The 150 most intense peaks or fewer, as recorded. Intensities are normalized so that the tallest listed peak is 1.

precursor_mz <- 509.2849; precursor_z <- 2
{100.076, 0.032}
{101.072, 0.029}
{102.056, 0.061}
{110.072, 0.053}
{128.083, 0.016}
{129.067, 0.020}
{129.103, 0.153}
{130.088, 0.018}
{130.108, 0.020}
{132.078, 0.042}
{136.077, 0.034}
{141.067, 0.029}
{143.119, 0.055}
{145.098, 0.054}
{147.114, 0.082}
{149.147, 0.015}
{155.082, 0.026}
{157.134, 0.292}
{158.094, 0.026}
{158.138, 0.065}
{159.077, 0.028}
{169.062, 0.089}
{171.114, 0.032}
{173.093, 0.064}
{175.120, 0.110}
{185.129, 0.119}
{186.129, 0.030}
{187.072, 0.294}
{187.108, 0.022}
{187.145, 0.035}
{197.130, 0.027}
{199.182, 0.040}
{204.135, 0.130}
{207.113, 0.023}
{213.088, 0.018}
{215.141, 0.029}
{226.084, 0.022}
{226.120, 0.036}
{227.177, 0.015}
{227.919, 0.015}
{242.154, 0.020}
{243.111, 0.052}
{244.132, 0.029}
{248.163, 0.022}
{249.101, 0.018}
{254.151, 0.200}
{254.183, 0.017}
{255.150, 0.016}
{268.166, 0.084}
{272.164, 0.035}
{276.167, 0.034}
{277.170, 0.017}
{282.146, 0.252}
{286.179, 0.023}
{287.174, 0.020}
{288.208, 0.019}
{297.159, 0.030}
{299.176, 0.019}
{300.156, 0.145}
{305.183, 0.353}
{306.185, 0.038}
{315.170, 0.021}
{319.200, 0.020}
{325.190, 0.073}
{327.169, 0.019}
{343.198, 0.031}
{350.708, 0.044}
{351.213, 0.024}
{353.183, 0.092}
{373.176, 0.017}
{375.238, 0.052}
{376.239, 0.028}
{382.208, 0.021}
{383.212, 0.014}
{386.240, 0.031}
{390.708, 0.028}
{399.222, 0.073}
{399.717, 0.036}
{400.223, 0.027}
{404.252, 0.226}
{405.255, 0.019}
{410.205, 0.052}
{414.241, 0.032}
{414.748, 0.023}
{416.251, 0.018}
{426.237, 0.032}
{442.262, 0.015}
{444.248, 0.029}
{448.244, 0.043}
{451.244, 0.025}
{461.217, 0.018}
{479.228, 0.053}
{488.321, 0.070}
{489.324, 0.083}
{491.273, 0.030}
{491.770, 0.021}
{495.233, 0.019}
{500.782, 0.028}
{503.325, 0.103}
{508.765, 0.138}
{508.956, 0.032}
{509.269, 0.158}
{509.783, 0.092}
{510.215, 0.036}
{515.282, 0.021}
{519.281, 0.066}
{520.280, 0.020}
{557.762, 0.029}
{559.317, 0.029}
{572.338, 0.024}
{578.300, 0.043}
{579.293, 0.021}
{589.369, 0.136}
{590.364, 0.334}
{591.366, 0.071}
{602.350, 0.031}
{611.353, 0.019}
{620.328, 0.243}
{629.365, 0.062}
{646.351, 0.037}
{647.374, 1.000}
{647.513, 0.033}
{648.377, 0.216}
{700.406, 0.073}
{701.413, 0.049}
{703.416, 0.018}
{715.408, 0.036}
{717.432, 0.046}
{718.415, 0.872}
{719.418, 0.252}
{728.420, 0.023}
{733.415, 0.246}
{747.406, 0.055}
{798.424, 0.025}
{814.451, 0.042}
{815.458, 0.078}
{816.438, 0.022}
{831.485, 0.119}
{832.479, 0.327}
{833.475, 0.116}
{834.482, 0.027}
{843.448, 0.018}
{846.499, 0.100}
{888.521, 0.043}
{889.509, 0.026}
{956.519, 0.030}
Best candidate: EGLAGSVVTGK (confidence 0.99)
Elemental formula: C43H76N12O16
Monoisotopic mass: 1016.5502 Da
Matched intensity: 52%
Bond coverage: 9 of 10
Source protein: 3-isopropylmalate dehydratase (DEACI_0558, A0A8S0XX40)
Position in protein: 680-690
Protein's organism: Acididesulfobacillus acetoxydans
Order taken from the database: G5-S6
Peak assignments: y1 = 147.114, y2 = 204.135, y3 = 305.183, y4 = 404.252, y5 = 503.325, y7 = 647.374, y8 = 718.415, y9^2 = 416.251, y10 = 888.521, b2 = 187.072, b3 = 300.156, y1-H2O = 129.103, y1-NH3 = 130.088, y2-NH3 = 187.108, y3-H2O = 287.174, y4-H2O = 386.240, y6-H2O = 572.338, y7-H2O = 629.365, y8-H2O = 700.406, y8-H2O^2 = 350.708, b2-H2O = 169.062, b3-H2O = 282.146, b4-H2O = 353.183, b5-H2O = 410.205, a1 = 102.056, a2 = 159.077, a3 = 272.164, int(AG-CO) = 101.072, int(AG) = 129.067, int(GL-CO) = 143.119, int(LA-CO) = 157.134, int(GL) = 171.114, int(LA) = 185.129, int(GSV-H2O) = 226.120, int(GSV) = 244.132, int(AGSV) = 315.170, int(GSVV) = 343.198, y1-H2O M+1 = 130.108, int(LA-CO) M+1 = 158.138, y3 M+1 = 306.185, y8-H2O^2 M+1 = 351.213, y4 M+1 = 405.255, y7 M+1 = 648.377, y8-H2O M+1 = 701.413, y8 M+1 = 719.418
Further peaks fit a co-eluting peptide: ATILTAEATK/2 at m/z 509.80, with b2 = 173.093, y2 = 248.163, b3 = 286.179, y3 = 319.200, y4 = 448.244, y5 = 519.281, y6 = 620.328, y7 = 733.415, y8 = 846.499

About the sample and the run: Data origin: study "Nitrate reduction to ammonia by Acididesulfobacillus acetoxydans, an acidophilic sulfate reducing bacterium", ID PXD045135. Sample: Acididesulfobacillus acetoxydans. The sample: strain: DSM 29876; material: cells; medium: anoxic basal medium with glycerol and yeast extract; time: mid-exponential phase; treatment: sulfate as electron acceptor (20 mM sulfate). Protein digestion was performed with trypsin. How were the spectra acquired? On Orbitrap Exploris 480, using HCD.